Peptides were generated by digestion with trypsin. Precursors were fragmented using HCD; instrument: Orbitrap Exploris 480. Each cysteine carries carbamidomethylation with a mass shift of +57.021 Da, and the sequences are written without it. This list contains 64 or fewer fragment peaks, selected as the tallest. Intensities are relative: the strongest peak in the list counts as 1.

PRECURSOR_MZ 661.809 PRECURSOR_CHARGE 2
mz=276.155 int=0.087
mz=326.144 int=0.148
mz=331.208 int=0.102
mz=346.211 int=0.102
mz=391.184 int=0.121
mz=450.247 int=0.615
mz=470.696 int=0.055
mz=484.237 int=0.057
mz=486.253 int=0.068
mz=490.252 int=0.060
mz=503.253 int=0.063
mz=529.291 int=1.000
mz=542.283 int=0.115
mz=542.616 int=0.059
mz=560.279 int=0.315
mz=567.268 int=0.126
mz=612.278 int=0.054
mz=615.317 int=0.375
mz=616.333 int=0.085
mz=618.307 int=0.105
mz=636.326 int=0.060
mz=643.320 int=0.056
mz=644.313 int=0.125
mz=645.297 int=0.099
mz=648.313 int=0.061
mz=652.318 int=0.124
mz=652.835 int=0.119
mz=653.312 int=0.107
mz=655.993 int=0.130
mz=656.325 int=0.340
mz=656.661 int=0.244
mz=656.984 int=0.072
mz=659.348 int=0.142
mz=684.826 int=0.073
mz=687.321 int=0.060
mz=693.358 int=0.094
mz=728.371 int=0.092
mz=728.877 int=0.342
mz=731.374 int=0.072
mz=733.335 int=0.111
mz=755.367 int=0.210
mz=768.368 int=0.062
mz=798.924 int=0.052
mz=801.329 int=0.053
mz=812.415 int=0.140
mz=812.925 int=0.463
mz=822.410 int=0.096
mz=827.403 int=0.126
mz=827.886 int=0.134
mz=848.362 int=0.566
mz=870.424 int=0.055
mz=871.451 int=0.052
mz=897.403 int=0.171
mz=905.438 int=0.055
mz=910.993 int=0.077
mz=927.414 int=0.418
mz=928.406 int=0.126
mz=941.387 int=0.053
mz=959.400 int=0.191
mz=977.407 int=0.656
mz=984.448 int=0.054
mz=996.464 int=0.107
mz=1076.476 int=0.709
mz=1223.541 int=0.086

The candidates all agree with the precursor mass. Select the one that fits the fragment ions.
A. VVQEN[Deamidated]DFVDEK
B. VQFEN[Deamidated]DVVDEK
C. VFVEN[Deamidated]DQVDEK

C, namely VFVEN[Deamidated]DQVDEK. b and y ions matched to peaks: 5 for A, 5 for B and 11 for C.

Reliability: confident
Peak annotations:
  1076.476 y9
  977.407 y8
  848.362 y7
  959.400 y8-H2O
  391.184 y3
  733.335 y6
  618.307 y5
  346.211 b3
  276.155 y2
  1223.541 y10
  490.252 y4
  612.278 y10^2+